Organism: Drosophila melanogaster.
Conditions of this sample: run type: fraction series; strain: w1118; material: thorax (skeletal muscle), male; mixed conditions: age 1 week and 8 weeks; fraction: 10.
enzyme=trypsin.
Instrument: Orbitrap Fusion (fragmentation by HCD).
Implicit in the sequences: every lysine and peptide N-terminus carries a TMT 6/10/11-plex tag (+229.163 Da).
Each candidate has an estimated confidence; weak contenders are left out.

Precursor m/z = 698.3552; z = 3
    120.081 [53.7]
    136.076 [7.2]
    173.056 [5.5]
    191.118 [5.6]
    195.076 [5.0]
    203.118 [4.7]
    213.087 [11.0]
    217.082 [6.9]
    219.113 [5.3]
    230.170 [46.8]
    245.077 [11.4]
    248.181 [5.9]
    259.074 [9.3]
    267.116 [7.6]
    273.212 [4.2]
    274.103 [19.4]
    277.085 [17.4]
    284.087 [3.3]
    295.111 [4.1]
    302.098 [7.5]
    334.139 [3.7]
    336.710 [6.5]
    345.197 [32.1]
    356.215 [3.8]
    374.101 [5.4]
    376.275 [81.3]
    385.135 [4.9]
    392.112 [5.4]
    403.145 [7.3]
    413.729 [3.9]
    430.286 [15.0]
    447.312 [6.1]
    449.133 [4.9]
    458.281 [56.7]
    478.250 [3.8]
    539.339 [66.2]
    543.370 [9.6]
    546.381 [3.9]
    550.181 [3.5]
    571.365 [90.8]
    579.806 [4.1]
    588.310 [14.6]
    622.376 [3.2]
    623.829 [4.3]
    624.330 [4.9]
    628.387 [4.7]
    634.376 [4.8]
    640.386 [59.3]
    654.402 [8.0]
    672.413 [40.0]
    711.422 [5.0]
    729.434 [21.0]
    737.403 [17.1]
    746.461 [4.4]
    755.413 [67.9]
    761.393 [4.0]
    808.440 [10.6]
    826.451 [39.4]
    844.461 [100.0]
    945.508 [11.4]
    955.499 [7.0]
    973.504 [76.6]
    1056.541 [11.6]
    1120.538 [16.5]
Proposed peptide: DIITGDEM(+15.99)FADTYK
Reliability: 0.99
PTMs: oxidation on M8
Formula: C87[13C]8H147N17[15N]2O31S
Calculated monoisotopic mass: 2092.0440 Da
Peak annotations: 376.275 [y1]; 539.339 [y2]; 640.386 [y3]; 755.413 [y4]; 826.451 [y5]; 413.729 [y5^2]; 345.197 [b1]; 458.281 [b2]; 571.365 [b3]; 672.413 [b4]; 729.434 [b5]; 844.461 [b6]; 973.504 [b7]; 1120.538 [b8]; 622.376 [y3-18]; 737.403 [y4-18]; 808.440 [y5-18]; 654.402 [b4-18]; 711.422 [b5-18]; 955.499 [b7-18]; 1056.541 [b8-64]; 430.286 [a2]; 543.370 [a3]; 945.508 [a7]; 173.056 [internal GD]; 191.118 [internal FA-28]; 217.082 [internal DT]; 219.113 [internal FA]; 245.077 [internal DE]; 259.074 [internal EM(+15.99)-18]; 267.116 [internal M(+15.99)F-28]; 274.103 [internal TGD]; 277.085 [internal EM(+15.99)]; 284.087 [internal GDE-18]; 295.111 [internal M(+15.99)F]; 302.098 [internal GDE]; 334.139 [internal FAD]; 374.101 [internal DEM(+15.99)-18]; 392.112 [internal DEM(+15.99)]; 403.145 [internal TGDE]; 449.133 [internal GDEM(+15.99)]; 120.081 [F immonium]; 136.076 [Y immonium]; 230.170 [tag ion]